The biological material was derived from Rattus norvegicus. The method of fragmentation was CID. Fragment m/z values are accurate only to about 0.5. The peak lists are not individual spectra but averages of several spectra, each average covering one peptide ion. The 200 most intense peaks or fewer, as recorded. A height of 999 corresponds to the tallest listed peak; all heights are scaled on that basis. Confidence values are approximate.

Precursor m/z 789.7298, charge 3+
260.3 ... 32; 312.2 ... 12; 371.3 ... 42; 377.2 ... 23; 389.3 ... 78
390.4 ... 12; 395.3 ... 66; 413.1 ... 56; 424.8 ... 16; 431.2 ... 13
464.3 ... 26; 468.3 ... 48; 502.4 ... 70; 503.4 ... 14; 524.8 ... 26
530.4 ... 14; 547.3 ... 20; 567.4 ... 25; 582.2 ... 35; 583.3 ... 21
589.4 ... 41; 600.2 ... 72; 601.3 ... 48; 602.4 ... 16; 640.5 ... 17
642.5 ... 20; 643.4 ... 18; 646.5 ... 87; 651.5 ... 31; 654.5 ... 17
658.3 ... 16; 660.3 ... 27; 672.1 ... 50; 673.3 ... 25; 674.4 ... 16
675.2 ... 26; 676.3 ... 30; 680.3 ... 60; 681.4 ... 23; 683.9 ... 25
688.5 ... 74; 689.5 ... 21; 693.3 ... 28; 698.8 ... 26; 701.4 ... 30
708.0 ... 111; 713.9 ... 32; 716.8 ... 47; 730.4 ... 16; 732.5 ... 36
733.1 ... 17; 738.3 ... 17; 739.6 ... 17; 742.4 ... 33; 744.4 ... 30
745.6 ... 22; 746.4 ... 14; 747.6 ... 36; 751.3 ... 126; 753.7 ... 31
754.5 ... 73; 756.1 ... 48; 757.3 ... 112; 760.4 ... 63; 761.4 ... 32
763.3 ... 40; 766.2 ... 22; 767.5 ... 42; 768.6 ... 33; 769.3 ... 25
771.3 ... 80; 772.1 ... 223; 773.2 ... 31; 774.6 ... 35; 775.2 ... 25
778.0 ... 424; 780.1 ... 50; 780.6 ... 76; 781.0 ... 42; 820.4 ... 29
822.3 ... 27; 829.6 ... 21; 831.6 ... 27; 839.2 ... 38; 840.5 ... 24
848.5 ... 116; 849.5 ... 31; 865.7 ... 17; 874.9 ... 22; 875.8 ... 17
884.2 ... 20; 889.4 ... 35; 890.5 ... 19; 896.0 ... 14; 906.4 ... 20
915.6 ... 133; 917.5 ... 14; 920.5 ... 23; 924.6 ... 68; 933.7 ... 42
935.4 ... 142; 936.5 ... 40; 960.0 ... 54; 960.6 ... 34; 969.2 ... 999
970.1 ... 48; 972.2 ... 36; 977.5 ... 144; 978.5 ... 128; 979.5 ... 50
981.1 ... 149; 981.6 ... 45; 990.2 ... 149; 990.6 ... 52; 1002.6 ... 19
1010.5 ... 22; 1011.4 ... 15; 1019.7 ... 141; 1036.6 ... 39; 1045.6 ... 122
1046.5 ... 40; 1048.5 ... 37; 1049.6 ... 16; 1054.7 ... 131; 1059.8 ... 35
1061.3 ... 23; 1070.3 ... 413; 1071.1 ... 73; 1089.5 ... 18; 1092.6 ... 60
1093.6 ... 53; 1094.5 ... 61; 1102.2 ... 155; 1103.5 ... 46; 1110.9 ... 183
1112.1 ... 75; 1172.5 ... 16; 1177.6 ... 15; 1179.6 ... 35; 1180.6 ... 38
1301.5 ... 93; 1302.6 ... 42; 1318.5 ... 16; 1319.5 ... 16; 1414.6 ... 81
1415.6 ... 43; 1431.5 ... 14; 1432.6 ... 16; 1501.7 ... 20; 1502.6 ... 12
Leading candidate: EVTTPYVRDEELSC(cam)SVLELK
Estimated confidence: 99%
Modified residues: carbamidomethylation on C14 | Molecular formula: C102H167N25O37S | Monoisotopic mass: 2366.1675 Da | Bond coverage: 11 of 19
What each peak is: y2 = 260.3, y3 = 389.3, y4 = 502.4, y6 = 688.5, y7 = 848.5, y8 = 935.4, y9 = 1048.5, y15 2+ = 920.5, y16 2+ = 969.2, y16 3+ = 646.5, y17 2+ = 1019.7, y18 2+ = 1070.3, b17 2+ = 990.2, b18 2+ = 1054.7, y3-H2O = 371.3, b11-H2O = 1301.5, b12-H2O = 1414.6, b13-H2O 2+ = 751.3, b17-H2O 2+ = 981.1, b18-H2O 2+ = 1045.6, b19-H2O 2+ = 1102.2, b12-H2O 2+ or y18-H2O 3+ = 708.0, b19 2+ or y19-H2O 2+ = 1110.9, y3 M+1 = 390.4, y4 M+1 = 503.4, y6 M+1 = 689.5, y7 M+1 = 849.5, y8 M+1 = 936.5, y9 M+1 = 1049.6, b11-H2O M+1 = 1302.6, b12-H2O M+1 = 1415.6